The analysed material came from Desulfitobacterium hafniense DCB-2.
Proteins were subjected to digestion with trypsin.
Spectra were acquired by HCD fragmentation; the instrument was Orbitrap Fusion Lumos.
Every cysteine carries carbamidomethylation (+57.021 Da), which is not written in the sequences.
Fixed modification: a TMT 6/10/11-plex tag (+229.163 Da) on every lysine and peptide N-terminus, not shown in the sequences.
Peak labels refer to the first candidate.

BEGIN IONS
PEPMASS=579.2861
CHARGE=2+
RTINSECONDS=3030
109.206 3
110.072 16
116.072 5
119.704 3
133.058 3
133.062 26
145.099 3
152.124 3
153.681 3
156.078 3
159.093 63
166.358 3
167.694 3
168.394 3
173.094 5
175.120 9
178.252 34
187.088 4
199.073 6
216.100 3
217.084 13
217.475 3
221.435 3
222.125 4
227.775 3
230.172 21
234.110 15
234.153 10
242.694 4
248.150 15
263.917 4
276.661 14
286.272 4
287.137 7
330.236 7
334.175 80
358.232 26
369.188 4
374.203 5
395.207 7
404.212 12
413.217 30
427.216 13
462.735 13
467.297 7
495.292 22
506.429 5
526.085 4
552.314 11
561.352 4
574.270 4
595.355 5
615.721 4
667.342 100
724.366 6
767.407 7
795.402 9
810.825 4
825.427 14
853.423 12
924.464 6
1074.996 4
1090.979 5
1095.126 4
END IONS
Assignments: 133.06 -> y1; 234.11 -> y2; 358.23 -> b1; 495.29 -> b2; 552.31 -> b3; 667.34 -> b4; 334.18 -> b4^2; 853.42 -> b5; 427.22 -> b5^2; 924.46 -> b6; 462.74 -> b6^2; 216.10 -> y2-H2O; 217.08 -> y2-NH3; 287.14 -> y3-H2O; 330.24 -> a1; 467.30 -> a2; 825.43 -> a5; 145.10 -> int(AT-CO); 173.09 -> int(AT); 110.07 -> imm(H); 159.09 -> imm(W); 230.17 -> tag ion
Putative peptide: QHGDWATN
ID confidence: 99%
Formula: C47[13C]4H73N14[15N]O16; Calculated monoisotopic mass: 1156.5464 Da; Share of listed intensity explained: 64%; Bonds covered: 7 of 7; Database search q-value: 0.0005; Organism: Desulfitobacterium hafniense; Precursor neutral mass: 1156.558 Da; Specificity: one end was not made by the enzyme; Order not fixed by the main ion series: none